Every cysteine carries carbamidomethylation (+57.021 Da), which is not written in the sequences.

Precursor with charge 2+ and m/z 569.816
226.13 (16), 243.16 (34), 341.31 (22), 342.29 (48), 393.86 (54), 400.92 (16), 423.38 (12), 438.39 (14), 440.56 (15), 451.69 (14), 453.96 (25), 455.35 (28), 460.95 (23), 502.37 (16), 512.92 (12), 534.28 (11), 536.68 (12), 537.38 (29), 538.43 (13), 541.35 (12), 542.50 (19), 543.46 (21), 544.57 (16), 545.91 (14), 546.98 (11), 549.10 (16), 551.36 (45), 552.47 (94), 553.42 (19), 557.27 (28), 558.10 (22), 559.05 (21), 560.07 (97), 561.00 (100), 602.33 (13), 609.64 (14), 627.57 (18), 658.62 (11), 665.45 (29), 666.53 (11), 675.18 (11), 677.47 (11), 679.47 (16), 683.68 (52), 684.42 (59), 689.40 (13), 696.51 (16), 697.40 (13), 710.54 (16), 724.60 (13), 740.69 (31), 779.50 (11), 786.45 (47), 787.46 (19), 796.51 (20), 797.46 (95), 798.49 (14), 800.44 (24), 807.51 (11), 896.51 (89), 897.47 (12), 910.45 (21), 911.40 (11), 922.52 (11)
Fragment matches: 537.38 = y4, 684.42 = y5 +F, 797.46 = y6 +L, 896.51 = y7 +V, 512.92 = y8^2 +Q, 243.16 = b2 +NQ, 342.29 = b3 +V, 455.35 = b4 +L, 602.33 = b5 +F, 226.13 = b2-17, 561.00 = p-18^2, 538.43 = y4 13C, 798.49 = y6 13C, 897.47 = y7 13C
Peptide call: NQVLFYQVK (confident)
Mods: none
Elemental formula: C54H83N13O14
Matched intensity: 34%
Cleavages seen: 5 of 8
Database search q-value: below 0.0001
Order not shown by the fragments: Y6-K9

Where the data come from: Taxonomy: Magallana gigas. Sample details: material: gill mitochondria; extract: phosphoprotein-enriched mitochondrial proteins. The peptides come from proteins digested with trypsin. Fragments were measured at unit resolution, so match them within 0.5 m/z.